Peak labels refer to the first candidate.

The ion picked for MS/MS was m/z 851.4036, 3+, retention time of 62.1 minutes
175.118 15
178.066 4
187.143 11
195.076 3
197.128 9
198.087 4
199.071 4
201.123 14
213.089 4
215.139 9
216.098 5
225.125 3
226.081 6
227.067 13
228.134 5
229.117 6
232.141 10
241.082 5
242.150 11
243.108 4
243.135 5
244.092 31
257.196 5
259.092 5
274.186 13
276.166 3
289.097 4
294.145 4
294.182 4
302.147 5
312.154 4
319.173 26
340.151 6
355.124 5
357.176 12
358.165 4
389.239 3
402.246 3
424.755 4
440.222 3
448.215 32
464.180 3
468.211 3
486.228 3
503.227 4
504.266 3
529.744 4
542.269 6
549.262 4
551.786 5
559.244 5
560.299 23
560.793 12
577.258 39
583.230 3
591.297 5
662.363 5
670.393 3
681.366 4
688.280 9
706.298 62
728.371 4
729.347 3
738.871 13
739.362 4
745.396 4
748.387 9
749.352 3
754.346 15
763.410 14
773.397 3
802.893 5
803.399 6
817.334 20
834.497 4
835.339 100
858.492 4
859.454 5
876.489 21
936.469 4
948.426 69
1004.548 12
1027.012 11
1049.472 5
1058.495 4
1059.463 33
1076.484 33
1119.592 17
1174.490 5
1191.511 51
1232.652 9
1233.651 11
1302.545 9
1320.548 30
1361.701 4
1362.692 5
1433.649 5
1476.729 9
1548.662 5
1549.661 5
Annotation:
* 175.118 = y1 +R
* 232.141 = y2 +G
* 319.173 = y3 +S
* 448.215 = y4 +E
* 577.258 = y5 +E
* 706.298 = y6 +E
* 835.339 = y7 +E
* 948.426 = y8 +L
* 1076.484 = y9 +Q
* 1191.511 = y10 +D
* 1320.548 = y11 +E
* 1433.649 = y12 +L
* 1548.662 = y13 +D
* 257.196 = b2 +KK
* 662.363 = b5 +YNQ
* 763.410 = b6 +T
* 876.489 = b7 +I
* 1004.548 = b8 +Q
* 1119.592 = b9 +D
* 560.299 = b9++
* 1232.652 = b10 +L
* 1361.701 = b11 +E
* 681.366 = b11++
* 1476.729 = b12 +D
* 738.871 = b12++
* 802.893 = b13++ +Q
* 859.454 = b14++ +L
* 302.147 = y3-NH3
* 216.098 = y4-NH3++
* 559.244 = y5-H2O
* 688.280 = y6-H2O
* 817.334 = y7-H2O
* 1059.463 = y9-NH3
* 529.744 = y9-H2O++
* 1174.490 = y10-NH3
* 1302.545 = y11-H2O
* 402.246 = b3-H2O
* 745.396 = b6-H2O
* 858.492 = b7-H2O
* 551.786 = b9-NH3++
* 187.143 = internal TI-CO
* 197.128 = internal TI-H2O
* 201.123 = internal DL-CO
* 215.139 = internal TI
* 225.125 = internal LE-H2O
* 229.117 = internal DL
* 241.082 = internal EE-H2O
* 242.150 = internal IQ
* 243.108 = internal NQ
* 243.135 = internal LE
* 244.092 = internal QD
* 259.092 = internal EE
* 357.176 = internal IQD
* 803.399 = b13++ isotope
* 1233.651 = b10 isotope
* 1549.661 = y13 isotope
Sequence: KKYNQTIQDLEDQLEEEESGR (probable)
Monoisotopic mass: 2551.2038 Da; Matched intensity: 80%; Protein's organism: Dreissena polymorpha; Residues whose order the peaks leave open: Y3-Q5

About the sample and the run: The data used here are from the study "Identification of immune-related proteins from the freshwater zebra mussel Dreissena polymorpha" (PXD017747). The sample was taken from Dreissena polymorpha. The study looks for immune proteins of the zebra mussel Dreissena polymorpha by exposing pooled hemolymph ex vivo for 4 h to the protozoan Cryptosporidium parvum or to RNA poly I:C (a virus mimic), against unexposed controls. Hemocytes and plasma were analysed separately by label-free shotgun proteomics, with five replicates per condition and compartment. Digestion enzyme: trypsin. Spectrometer: Q Exactive HF.